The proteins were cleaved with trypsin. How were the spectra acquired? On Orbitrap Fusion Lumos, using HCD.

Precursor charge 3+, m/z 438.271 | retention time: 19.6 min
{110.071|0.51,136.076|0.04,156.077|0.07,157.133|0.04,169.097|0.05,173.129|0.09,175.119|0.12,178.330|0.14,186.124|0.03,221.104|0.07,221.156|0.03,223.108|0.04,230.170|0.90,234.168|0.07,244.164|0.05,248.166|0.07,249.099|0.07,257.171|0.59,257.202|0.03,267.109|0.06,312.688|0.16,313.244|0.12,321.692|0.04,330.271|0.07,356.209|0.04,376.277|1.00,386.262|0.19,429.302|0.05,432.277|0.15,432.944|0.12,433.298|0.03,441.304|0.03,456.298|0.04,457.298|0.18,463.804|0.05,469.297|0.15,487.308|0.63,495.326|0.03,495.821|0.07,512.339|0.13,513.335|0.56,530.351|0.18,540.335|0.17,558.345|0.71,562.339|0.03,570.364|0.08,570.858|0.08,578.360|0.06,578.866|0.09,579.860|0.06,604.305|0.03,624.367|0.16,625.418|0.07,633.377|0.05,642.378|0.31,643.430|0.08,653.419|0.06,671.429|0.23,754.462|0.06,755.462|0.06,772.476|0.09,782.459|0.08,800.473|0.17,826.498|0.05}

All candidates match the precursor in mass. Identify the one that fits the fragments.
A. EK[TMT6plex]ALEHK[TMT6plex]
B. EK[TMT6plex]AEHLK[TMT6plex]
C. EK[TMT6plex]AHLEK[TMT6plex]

Answer: A (EK[TMT6plex]ALEHK[TMT6plex]). How many b and y ions match? 11 for A, 5 for B and 5 for C.

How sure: 0.98
Identified fragments:
* 110.071 = imm(H)
* 230.170 = intact tag
* 249.099 = int(EH-H2O)
* 257.171 = y(2)^2
* 267.109 = int(EH)
* 312.688 = y(3)-H2O^2
* 321.692 = y(3)^2
* 376.277 = y(1)
* 429.302 = int(K[TMT6plex]A)
* 469.297 = b(2)-H2O
* 487.308 = b(2)
* 495.326 = y(2)-H2O
* 513.335 = y(2)
* 530.351 = a(3)
* 540.335 = b(3)-H2O
* 558.345 = b(3)
* 624.367 = y(3)-H2O
* 642.378 = y(3)
* 643.430 = a(4)
* 653.419 = b(4)-H2O
* 671.429 = b(4)
* 755.462 = y(4)
* 772.476 = a(5)
* 782.459 = b(5)-H2O
* 800.473 = b(5)
* 826.498 = y(5)